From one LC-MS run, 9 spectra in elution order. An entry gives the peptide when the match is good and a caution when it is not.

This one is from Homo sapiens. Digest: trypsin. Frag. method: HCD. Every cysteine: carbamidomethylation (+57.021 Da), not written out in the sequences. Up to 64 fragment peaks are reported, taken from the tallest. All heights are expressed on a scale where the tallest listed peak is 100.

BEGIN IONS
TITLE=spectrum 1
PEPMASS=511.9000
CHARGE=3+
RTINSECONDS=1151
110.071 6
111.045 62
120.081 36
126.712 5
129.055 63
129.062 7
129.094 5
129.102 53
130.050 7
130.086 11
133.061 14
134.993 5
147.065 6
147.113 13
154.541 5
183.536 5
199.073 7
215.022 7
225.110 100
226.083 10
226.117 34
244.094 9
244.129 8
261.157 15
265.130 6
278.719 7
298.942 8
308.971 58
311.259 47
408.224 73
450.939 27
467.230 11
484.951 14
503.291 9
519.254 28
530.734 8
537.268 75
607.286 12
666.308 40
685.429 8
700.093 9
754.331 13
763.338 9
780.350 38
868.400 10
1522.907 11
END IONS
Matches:
1. IN(+0.98)HTASENEEFNK (almost certain)
Molecular formula: C64H96N18O26
Organism: Homo sapiens
Measured neutral mass: 1532.678 Da
Stretches of unproven order: I1-T4, A5-E7
Explained peaks: 225.11 = b4-H2O^2, 537.27 = y4, 408.22 = y3, 129.10 = y1-H2O, 666.31 = y5, 780.35 = y6, 120.08 = imm(F), 519.25 = y4-H2O, 261.16 = y2, 754.33 = b7, 147.11 = y1, 607.29 = b6-H2O, 130.09 = y1-NH3, 467.23 = b4, 226.08 = int. EN-H2O, 244.09 = int. EN, 244.13 = y2-NH3, 110.07 = imm(H)

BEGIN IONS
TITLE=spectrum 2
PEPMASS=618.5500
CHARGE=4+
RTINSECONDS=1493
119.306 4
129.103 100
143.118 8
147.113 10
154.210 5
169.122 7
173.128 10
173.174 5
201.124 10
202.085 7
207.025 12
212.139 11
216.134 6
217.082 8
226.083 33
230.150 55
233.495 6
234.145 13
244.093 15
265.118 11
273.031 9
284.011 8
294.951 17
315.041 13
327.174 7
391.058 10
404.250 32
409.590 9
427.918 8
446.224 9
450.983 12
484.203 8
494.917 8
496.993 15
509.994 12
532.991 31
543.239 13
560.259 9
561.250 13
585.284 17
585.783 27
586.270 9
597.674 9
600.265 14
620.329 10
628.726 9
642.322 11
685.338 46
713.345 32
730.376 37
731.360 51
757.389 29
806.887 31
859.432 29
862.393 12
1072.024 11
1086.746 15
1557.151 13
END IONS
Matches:
1. TKSEN(+0.98)GLQNESLSSTHHTDGLSK (highly likely)
2. TKSENGLQNESLSSTHHTDGLSK selected as M+1 (less likely)
Molecular formula: C100H163N31O42
Organism: Homo sapiens
Measured neutral mass: 2470.171 Da
Stretches of unproven order: T1-K2, S3-E4, G6-L7, N9-E10, S11-L12, S13-H16, T18-D19, G20-L21
Explained peaks, assuming the first: 129.10 = y1-H2O, 230.15 = b2, 731.36 = b7, 685.34 = y13^2, 226.08 = int. NE-H2O, 713.35 = b7-H2O, 404.25 = y4, 806.89 = y15^2, 757.39 = y7, 859.43 = b8, 585.28 = y11^2, 244.09 = int. NE, 600.27 = b6-H2O, 561.25 = b5, 543.24 = b5-H2O, 234.15 = y2, 862.39 = y16-NH3^2, 212.14 = b2-H2O, 173.13 = int. SL-CO, 147.11 = y1, 620.33 = y6, 201.12 = int. SL, 446.22 = b4, 586.27 = b11-H2O^2, 217.08 = int. SE, 216.13 = y2-H2O

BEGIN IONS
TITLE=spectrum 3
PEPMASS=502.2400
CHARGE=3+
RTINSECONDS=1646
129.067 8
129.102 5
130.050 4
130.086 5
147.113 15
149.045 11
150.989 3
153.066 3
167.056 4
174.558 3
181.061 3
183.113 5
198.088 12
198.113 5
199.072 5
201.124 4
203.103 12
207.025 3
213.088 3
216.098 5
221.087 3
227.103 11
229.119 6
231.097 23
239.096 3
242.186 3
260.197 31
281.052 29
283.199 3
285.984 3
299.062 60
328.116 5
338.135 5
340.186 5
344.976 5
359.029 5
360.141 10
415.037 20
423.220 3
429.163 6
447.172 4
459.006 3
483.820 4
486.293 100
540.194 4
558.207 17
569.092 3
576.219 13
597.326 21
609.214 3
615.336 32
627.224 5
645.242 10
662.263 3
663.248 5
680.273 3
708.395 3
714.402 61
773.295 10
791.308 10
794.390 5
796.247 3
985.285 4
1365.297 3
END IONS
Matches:
1. TEESESQVEPEIK (almost certain)
Molecular formula: C62H101N15O28
Organism: Homo sapiens
Measured neutral mass: 1503.698 Da
Stretches of unproven order: T1-E2, P10-E11
Explained peaks: 486.29 = y4, 714.40 = y6, 615.34 = y5, 260.20 = y2, 231.10 = b2, 597.33 = y5-H2O, 558.21 = b5-H2O, 147.11 = y1, 576.22 = b5, 203.10 = a2, 198.09 = int. SQ-H2O, 227.10 = int. EP, 791.31 = b7, 360.14 = b3, 645.24 = b6-H2O, 773.30 = b7-H2O, 229.12 = int. VE, 429.16 = b4-H2O, 663.25 = b6, 340.19 = int. PEI, 216.10 = int. SQ, 130.09 = y1-NH3, 129.10 = y1-H2O, 201.12 = int. VE-CO, 447.17 = b4, 242.19 = y2-H2O, 213.09 = b2-H2O

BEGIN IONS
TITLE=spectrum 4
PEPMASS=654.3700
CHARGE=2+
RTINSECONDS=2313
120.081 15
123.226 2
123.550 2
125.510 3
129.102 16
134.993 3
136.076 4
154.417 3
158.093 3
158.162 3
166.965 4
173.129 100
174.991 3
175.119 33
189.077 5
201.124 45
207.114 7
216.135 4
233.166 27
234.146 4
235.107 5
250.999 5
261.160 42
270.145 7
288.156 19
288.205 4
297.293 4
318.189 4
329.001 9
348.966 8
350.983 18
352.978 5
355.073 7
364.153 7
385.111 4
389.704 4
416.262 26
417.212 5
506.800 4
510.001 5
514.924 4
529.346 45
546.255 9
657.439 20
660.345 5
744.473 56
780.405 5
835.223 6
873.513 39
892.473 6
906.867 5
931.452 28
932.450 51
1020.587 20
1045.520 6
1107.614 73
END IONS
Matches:
1. TVSFESKIQLR (almost certain)
Molecular formula: C58H98N16O18
Organism: Homo sapiens
Measured neutral mass: 1306.725 Da
Stretches of unproven order: T1-V2
Explained peaks: 173.13 = a2, 1107.61 = y9, 744.47 = y6, 201.12 = b2, 529.35 = y4, 873.51 = y7, 175.12 = y1, 416.26 = y3, 657.44 = y5, 1020.59 = y8, 288.16 = b3, 120.08 = imm(F), 546.26 = b5-H2O, 270.15 = b3-H2O, 207.11 = int. SF-CO, 364.15 = int. SFE, 892.47 = b8, 417.21 = b4-H2O, 235.11 = int. SF, 288.21 = y2, 216.14 = int. SK, 158.09 = y1-NH3

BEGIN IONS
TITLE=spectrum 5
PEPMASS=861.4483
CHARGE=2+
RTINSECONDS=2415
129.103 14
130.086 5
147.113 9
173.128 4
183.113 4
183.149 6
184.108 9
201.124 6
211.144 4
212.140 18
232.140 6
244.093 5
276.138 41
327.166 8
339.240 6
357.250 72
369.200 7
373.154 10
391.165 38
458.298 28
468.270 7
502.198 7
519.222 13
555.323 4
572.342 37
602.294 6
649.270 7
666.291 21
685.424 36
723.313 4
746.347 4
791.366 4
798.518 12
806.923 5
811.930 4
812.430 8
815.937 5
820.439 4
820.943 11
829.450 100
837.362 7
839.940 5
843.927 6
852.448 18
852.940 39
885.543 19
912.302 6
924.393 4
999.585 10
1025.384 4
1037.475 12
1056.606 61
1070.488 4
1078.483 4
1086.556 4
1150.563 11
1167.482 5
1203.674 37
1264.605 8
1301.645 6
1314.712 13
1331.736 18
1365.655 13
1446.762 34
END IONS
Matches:
1. M(+15.99)KDQFGNSIINTPLK (almost certain)
Molecular formula: C75H124N20O24S
Organism: Homo sapiens
Measured neutral mass: 1720.882 Da
Stretches of unproven order: M1-K2, P13-L14
Explained peaks: 829.45 = prec-CH4SO^2, 357.25 = y3, 1056.61 = y10, 276.14 = b2, 852.94 = prec-NH3^2, 391.17 = b3, 572.34 = y5, 1203.67 = y11, 685.42 = y6, 1446.76 = y13, 458.30 = y4, 666.29 = b5, 885.54 = y8, 212.14 = b2-CH4SO, 852.45 = prec-H2O^2, 1331.74 = y12, 129.10 = y1-H2O, 519.22 = b4, 1365.66 = b12, 1314.71 = y12-NH3, 1037.48 = b9, 1150.56 = b10, 999.59 = y9, 373.15 = b3-H2O, 147.11 = y1, 1264.61 = b11, 327.17 = b3-CH4SO, 502.20 = b4-NH3, 837.36 = b7, 649.27 = b5-NH3, 602.29 = b5-CH4SO, 201.12 = int. SI, 1301.65 = b12-CH4SO, 183.15 = int. PL-CO, 339.24 = y3-H2O, 244.09 = int. DQ, 130.09 = y1-NH3, 173.13 = int. SI-CO, 211.14 = int. PL, 183.11 = int. SI-H2O, 1086.56 = b10-CH4SO, 924.39 = b8, 723.31 = b6

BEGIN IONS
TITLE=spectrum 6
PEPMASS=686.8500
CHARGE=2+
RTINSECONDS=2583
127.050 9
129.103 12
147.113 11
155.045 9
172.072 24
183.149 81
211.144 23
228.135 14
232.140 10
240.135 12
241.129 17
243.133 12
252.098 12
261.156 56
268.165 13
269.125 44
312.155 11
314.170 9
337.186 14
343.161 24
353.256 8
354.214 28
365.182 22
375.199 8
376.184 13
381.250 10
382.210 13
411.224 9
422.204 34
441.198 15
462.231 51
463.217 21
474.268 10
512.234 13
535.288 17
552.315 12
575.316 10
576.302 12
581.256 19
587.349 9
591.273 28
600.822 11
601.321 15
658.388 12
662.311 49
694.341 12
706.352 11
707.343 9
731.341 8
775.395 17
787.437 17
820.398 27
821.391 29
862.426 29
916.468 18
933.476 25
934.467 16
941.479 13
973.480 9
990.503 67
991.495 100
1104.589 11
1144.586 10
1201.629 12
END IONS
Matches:
1. GNPIGLN(+0.98)MLSNNK (about even)
2. GNPIGLNMLSN(+0.98)NK (less likely)
Organism: Homo sapiens
Measured neutral mass: 1371.685 Da
Explained peaks, assuming the first: 991.50 = y9, 183.15 = int. PI-CO, 261.16 = y2, 462.23 = y4, 269.13 = b3, 422.20 = b5-NH3, 821.39 = y7, 354.21 = a4, 172.07 = b2, 211.14 = int. PI, 365.18 = b4-NH3, 916.47 = y8-H2O, 535.29 = b6-NH3, 241.13 = a3, 934.47 = y8, 601.32 = y11^2, 382.21 = b4, 268.17 = int. PIG, 129.10 = y1-H2O, 1201.63 = y11, 552.32 = b6, 252.10 = b3-NH3, 147.11 = y1, 706.35 = y6, 575.32 = y5, 381.25 = int. PIGL, 155.05 = b2-NH3, 973.48 = y9-H2O, 375.20 = y3

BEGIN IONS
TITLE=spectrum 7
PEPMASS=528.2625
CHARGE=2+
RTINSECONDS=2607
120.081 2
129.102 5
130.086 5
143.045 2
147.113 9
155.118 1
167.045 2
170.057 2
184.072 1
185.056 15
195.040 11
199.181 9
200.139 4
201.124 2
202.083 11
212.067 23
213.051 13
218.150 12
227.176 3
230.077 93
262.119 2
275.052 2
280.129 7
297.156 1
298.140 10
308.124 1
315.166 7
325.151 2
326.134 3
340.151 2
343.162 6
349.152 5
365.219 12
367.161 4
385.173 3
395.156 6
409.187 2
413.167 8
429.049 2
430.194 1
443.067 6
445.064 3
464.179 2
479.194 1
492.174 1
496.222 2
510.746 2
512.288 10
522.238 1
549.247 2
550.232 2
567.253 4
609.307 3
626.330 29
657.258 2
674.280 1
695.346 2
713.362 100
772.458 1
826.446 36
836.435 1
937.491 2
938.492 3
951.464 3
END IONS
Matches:
1. N(+0.98)NISNFFAK (about even)
2. NN(+0.98)ISNFFAK (about even)
Organism: Homo sapiens
Measured neutral mass: 1054.510 Da
Explained peaks, assuming the first: 713.36 = y6, 230.08 = b2, 826.45 = y7, 626.33 = y5, 212.07 = b2-H2O, 213.05 = b2-NH3, 365.22 = y3, 218.15 = y2, 202.08 = a2, 512.29 = y4, 147.11 = y1, 413.17 = b4-NH3, 315.17 = a3, 343.16 = b3, 349.15 = int. SNF, 130.09 = y1-NH3, 129.10 = y1-H2O, 200.14 = y2-H2O, 609.31 = y5-NH3, 326.13 = b3-NH3, 201.12 = y2-NH3, 496.22 = int. SNFF, 409.19 = int. NFF, 120.08 = imm(F), 695.35 = y6-H2O, 262.12 = int. NF, 325.15 = b3-H2O, 674.28 = b6-NH3, 430.19 = b4

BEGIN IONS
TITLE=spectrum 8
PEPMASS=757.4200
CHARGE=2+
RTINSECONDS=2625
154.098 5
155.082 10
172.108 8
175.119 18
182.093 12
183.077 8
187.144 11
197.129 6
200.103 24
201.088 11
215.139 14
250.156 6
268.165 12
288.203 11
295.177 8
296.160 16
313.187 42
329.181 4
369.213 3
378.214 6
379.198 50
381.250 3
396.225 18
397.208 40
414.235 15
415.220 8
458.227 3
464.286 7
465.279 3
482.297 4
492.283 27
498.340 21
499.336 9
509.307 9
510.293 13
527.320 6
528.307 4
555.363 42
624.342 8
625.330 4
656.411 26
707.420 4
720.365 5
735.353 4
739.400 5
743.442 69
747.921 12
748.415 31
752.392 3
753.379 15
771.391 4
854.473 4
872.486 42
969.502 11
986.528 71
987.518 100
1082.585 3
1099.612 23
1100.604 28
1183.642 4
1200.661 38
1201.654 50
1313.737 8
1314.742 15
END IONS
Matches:
1. QAITLNESTGPLLR selected as M+1 (highly likely)
Molecular formula: C65H113N19O22
Organism: Homo sapiens
Measured neutral mass: 1512.825 Da (M+1 peak)
Stretches of unproven order: Q1-A2, P11-L12
Explained peaks: 986.53 = y9, 743.44 = y7, 1201.65 = y11+i, 555.36 = y5, 872.49 = y8, 313.19 = b3, 397.21 = b4-NH3, 1200.66 = y11, 748.42 = prec-NH3^2, 656.41 = y6, 200.10 = b2, 1099.61 = y10, 498.34 = y4, 175.12 = y1, 396.23 = b4-H2O, 296.16 = b3-NH3, 1314.74 = y12+i, 414.24 = b4, 753.38 = b7-NH3, 215.14 = int. IT, 510.29 = b5-NH3, 182.09 = b2-H2O, 747.92 = prec-H2O^2, 268.17 = int. GPL, 288.20 = y2, 187.14 = int. IT-CO, 969.50 = y9-NH3, 155.08 = int. GP, 509.31 = b5-H2O, 295.18 = b3-H2O, 1313.74 = y12, 172.11 = a2, 624.34 = b6-NH3, 183.08 = b2-NH3, 197.13 = int. IT-H2O, 527.32 = b5, 854.47 = y8-H2O, 329.18 = int. TLN, 1183.64 = y11-NH3, 381.25 = int. GPLL, 458.23 = int. TLNE, 1082.59 = y10-NH3, 752.39 = b7-H2O, 369.21 = int. TGPL

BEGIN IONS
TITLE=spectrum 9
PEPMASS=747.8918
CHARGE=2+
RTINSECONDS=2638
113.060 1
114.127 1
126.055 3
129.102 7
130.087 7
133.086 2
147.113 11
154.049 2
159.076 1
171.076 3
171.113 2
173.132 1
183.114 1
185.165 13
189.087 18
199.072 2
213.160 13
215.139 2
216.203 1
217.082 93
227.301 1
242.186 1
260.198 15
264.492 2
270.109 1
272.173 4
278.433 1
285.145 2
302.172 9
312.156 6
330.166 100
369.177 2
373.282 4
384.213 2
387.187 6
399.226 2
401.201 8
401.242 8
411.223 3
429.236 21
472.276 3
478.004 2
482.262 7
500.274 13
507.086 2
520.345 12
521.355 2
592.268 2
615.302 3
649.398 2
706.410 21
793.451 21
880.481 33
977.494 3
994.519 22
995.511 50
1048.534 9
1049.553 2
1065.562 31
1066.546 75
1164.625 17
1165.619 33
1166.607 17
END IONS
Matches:
1. SEIVAN(+0.98)SSGEFILK (almost certain)
Molecular formula: C66H107N15O24
Organism: Homo sapiens
Measured neutral mass: 1493.769 Da
Stretches of unproven order: S1-E2
Explained peaks: 330.17 = b3, 217.08 = b2, 1066.55 = y10, 995.51 = y9, 880.48 = y8, 1165.62 = y11, 429.24 = b4, 706.41 = y6, 793.45 = y7, 189.09 = a2, 260.20 = y2, 500.27 = b5, 185.17 = int. IV-CO, 213.16 = int. IV, 520.35 = y4, 147.11 = y1, 302.17 = a3, 1048.53 = y10-H2O, 401.24 = a4, 129.10 = y1-H2O, 130.09 = y1-NH3, 482.26 = b5-H2O, 312.16 = b3-H2O, 373.28 = y3, 977.49 = y9-H2O, 615.30 = b6, 411.22 = b4-H2O, 472.28 = a5, 649.40 = y5, 399.23 = int. IVAN(+0.98), 199.07 = b2-H2O, 171.11 = int. VA, 242.19 = y2-H2O